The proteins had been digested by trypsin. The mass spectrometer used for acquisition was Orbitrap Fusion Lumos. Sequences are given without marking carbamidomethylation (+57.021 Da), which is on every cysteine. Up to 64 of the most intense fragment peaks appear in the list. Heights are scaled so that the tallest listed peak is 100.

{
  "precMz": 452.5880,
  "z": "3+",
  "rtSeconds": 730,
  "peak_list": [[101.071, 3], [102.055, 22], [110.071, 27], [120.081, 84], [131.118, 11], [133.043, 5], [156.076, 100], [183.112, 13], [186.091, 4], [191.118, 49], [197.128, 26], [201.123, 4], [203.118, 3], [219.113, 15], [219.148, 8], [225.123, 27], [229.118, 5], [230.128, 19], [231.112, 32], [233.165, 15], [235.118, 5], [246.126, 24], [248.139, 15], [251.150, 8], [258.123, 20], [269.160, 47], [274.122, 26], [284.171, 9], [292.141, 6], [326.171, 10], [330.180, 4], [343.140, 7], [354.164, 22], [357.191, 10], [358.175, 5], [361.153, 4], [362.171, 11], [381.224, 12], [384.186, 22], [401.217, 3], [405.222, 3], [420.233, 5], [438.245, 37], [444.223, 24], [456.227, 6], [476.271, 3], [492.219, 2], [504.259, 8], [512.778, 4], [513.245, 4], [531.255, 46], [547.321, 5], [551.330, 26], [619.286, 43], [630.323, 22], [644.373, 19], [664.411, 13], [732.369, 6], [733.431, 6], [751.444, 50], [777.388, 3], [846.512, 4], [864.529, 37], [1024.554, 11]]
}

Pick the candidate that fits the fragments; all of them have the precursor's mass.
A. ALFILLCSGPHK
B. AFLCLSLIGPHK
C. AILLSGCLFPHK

Answer: B
Matching the b and y ions to the spectrum gives 6 for A, 12 for B and 3 for C.

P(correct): 0.99
Identified fragments:
110.071  immonium H
120.081  immonium F
133.043  immonium C(cam)
191.118  y3(2+)
219.113  b2
284.171  y2
292.141  int. GPH
343.140  int. CLS-H2O
361.153  int. CLS
381.224  y3
405.222  int. IGPH
420.233  y4-H2O
438.245  y4
492.219  b4
512.778  y9(2+)
551.330  y5
664.411  y6
733.431  y7-H2O
751.444  y7
846.512  y8-H2O
864.529  y8
1024.554  y9